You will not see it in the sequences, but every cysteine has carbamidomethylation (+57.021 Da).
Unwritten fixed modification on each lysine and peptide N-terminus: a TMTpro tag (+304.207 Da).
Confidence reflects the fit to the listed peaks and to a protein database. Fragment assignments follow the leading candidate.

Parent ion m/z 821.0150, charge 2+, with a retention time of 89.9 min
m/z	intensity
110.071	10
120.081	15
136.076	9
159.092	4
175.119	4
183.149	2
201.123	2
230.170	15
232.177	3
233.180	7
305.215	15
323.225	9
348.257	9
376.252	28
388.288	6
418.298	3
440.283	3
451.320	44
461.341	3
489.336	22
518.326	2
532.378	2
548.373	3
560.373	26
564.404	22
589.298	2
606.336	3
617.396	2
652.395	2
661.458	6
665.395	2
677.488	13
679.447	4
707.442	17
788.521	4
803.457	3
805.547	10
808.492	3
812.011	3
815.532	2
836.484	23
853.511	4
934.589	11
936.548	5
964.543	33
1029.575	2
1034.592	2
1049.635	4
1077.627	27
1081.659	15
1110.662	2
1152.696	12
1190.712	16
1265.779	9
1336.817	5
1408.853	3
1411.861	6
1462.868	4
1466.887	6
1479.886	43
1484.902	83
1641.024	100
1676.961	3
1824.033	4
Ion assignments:
y1 +K 451.32
y2 +L 564.40
y3 +L 677.49
y4 +Q 805.55
y5 +E 934.59
y6 +F 1081.66
y7 +A 1152.70
y8 +L 1265.78
b1 +A 376.25
b2 +L 489.34
b3 +A 560.37
b4 +F 707.44
b5 +E 836.48
b6 +Q 964.54
b7 +L 1077.63
b8 +L 1190.71
y4-NH3 788.52
a1 348.26
a2 461.34
a3 532.38
a4 679.45
a5 808.49
a6 936.55
a7 1049.64
precursor-H2O^2 812.01
precursor 1641.02
imm F 120.08
whole tag 305.22
Interpretation: ALAFEQLLK
Match confidence: 0.60
Other possibilities: ALAFEQIIK, probability 0.35
Measured neutral mass: 1640.015 Da

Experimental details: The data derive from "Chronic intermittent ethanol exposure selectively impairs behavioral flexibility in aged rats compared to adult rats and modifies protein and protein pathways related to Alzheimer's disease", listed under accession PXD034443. The sample originates from Rattus norvegicus. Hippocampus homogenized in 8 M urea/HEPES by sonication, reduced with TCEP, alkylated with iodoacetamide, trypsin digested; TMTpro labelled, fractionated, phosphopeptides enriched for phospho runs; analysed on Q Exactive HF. Experimental condition: material: hippocampus; time: young adult (8 weeks old at start); tmt mix: ethanol gavage and water gavage rats; fraction: 16. Digestion: trypsin. Instrument for these spectra: Q Exactive HF.